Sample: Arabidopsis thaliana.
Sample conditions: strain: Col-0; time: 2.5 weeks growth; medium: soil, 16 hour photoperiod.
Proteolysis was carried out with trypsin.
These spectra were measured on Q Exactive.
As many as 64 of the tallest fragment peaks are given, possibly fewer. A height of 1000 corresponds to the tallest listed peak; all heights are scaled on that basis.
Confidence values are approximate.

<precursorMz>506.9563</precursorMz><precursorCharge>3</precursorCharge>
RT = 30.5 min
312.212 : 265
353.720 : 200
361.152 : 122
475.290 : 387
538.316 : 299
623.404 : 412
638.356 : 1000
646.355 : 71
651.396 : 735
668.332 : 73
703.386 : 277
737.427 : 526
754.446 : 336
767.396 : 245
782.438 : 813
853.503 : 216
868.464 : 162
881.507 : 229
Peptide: LNRPGIMVYGGTIK [high, 99%]
Calculated monoisotopic mass: 1517.8388 Da
Share of listed intensity explained: 81%
Backbone bonds with an ion: 6 of 13
Measured neutral mass: 1517.847 Da
Ion assignments:
- 638.356: y6
- 782.438: b7
- 651.396: b6
- 737.427: y7
- 623.404: a6
- 475.290: y5
- 754.446: a7
- 538.316: b5
- 703.386: y13^2
- 881.507: b8
- 868.464: y8